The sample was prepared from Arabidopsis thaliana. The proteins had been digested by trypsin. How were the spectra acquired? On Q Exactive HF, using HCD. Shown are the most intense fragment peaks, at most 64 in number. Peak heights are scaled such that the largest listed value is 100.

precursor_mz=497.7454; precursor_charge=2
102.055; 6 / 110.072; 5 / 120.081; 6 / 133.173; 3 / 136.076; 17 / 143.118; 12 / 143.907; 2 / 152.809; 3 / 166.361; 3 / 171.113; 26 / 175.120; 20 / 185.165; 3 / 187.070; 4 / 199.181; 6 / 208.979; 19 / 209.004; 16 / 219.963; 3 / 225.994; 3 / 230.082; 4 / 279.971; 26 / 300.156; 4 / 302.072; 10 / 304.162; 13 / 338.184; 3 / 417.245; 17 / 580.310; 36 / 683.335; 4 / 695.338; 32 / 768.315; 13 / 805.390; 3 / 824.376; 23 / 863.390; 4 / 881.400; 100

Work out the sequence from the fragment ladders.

For precursor m/z 497.7454 and charge 2+: neutral mass 993.476 Da.

y fragments, read from the C-terminus, starting with one water and one proton (19.018):
y1 175.120: +156.102 = R
y2 304.162: +129.042 = E
y3 417.245: +113.083 = L/I
y4 580.310: +163.065 = Y
y5 695.338: +115.028 = D
y6 824.376: +129.038 = E
y7 881.400: +57.024 = G
Spacing between the final y ion and MH+: 113.08 = L/I

The b ladder begins at 1.007 (a proton) and is read from the N-terminus:
b2 171.113: +170.106 = a gap (could be A + V, or G + L/I, in either order)
b3 300.156: +129.043 = E

The peptide comes out as LGEDYLER, calculated mass 993.477 Da. The ladders do not distinguish L from I.

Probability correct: 99%
What each peak is: 175.120 [y1], 304.162 [y2], 417.245 [y3], 580.310 [y4], 695.338 [y5], 824.376 [y6], 881.400 [y7], 171.113 [b2], 300.156 [b3], 863.390 [y7-H2O], 143.118 [a2], 187.070 [internal GE], 102.055 [E immonium], 136.076 [Y immonium]